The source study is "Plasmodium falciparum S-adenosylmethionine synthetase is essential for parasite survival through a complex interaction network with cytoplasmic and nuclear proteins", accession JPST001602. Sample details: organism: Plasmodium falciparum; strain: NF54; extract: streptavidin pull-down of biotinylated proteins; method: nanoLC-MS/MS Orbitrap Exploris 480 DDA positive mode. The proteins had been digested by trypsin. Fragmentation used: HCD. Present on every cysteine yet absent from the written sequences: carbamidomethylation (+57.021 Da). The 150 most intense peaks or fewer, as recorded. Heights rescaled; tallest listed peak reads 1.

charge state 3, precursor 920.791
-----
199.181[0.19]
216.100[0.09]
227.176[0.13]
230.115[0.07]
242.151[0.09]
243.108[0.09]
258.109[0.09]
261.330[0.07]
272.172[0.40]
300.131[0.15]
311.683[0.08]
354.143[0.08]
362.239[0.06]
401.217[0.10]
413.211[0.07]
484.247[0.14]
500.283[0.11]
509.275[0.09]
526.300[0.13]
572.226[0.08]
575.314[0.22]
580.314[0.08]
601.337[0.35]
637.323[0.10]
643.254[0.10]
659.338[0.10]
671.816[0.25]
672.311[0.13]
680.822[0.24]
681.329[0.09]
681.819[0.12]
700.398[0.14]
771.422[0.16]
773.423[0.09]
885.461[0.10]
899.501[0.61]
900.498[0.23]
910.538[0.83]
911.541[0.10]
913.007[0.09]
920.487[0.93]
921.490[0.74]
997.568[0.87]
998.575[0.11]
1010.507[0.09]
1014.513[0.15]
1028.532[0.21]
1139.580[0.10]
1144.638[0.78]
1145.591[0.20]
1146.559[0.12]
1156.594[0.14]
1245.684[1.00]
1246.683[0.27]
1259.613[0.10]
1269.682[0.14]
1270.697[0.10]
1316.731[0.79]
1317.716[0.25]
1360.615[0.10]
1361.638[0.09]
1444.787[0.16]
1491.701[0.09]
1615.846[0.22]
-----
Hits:
1. RQELMLNEMNTMLQEPNISNNLK (0.90)
Mods: none
Chemical formula: C114H194N34O39S3
Monoisotopic mass: 2759.3405 Da
Bonds covered: 10 of 22
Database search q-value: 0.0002
Ions assigned:
mz,ion
899.50,y8
671.82,b11-H2O²⁺
680.82,b11²⁺
900.50,y8 iso1
575.31,y5
1028.53,y9
771.42,b6
1014.51,b8
1156.59,y10
1269.68,y11
672.31,b11-H2O²⁺ iso1
1139.58,y10-NH3
1360.62,b11
1259.61,b10
885.46,b7
681.33,b11²⁺ iso1
1491.70,b12
1010.51,y9-H2O
509.28,b4-H2O
Probably mixed in: LLGNQATFSPIVTVEPR/2 at m/z 921.51, with b2 227.18, y2 272.17, y3 401.22, y4 500.28, b5 526.30, y6 700.40, y8 910.54, y9 997.57, y10 1144.64, y11 1245.68, y12 1316.73, y13 1444.79, y15 1615.85